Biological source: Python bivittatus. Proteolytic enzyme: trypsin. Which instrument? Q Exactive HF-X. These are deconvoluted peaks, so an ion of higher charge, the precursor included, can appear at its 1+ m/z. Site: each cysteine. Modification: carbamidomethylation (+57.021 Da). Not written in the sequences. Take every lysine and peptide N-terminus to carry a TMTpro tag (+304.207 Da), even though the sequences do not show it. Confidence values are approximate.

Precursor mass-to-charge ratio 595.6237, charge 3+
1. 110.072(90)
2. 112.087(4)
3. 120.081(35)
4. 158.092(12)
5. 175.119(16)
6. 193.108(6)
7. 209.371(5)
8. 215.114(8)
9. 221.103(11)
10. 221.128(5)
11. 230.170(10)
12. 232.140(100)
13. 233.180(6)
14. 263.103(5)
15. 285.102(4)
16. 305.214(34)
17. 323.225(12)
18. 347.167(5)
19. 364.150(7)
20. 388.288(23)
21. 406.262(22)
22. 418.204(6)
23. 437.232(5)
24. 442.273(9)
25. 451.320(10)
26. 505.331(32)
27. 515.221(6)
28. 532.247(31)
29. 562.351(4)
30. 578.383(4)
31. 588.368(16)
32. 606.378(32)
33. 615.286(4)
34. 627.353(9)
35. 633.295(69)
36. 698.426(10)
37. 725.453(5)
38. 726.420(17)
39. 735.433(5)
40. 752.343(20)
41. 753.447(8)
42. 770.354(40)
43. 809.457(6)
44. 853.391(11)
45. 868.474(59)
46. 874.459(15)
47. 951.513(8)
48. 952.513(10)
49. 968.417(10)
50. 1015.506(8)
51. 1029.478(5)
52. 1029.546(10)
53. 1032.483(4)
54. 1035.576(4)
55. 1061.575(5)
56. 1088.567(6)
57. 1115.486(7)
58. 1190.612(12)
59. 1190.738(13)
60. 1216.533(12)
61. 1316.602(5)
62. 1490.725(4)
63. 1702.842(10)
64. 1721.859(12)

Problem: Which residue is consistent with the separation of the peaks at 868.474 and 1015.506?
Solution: The spacing of 147.032 matches methionine (M) with oxidation, whose residue mass is 147.035.

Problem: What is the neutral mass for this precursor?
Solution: 1783.849 Da; that is (m/z − 1.00728) times 3.

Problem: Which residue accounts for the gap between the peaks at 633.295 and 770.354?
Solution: A gap of 137.059 fits histidine (H), residue mass 137.059.

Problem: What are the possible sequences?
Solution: TVTFDM(ox)HTNADGR
Confidence: near certain, 99%
Other contenders: -

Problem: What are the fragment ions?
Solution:
110.072  imm(H)
112.087  imm(R-NH3)
120.081  imm(F)
158.092  y1-NH3
175.119  y1
215.114  y2-NH3
232.140  y2
263.103  internal FD
285.102  internal M(ox)H
305.214  cleaved tag
347.167  y3
364.150  internal TFD
406.262  b1
418.204  y4
505.331  b2
515.221  y5-NH3
532.247  y5
578.383  a3
588.368  b3-H2O
606.378  b3
615.286  y6-H2O
633.295  y6
725.453  a4
735.433  b4-H2O
752.343  y7-H2O
753.447  b4
770.354  y7
853.391  y8-CH4SO
868.474  b5
951.513  b6-CH4SO
968.417  y9-CH4SO
1015.506  b6
1088.567  b7-CH4SO
1115.486  y10-CH4SO
1216.533  y11-CH4SO